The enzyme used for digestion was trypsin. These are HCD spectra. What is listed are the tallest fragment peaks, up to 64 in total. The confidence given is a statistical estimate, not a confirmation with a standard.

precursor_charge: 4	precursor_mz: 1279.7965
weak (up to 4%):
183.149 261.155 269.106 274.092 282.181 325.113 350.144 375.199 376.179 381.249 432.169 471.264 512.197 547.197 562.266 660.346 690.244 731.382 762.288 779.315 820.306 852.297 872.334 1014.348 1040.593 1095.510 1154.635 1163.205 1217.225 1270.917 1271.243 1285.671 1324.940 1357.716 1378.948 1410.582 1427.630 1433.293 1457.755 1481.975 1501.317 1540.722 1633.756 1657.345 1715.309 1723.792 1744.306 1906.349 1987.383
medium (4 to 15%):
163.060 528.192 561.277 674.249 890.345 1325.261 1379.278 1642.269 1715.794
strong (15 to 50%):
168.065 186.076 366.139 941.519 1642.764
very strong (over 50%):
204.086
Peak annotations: nothing assigned
Best candidate: unknown
Observed mass: 5115.157 Da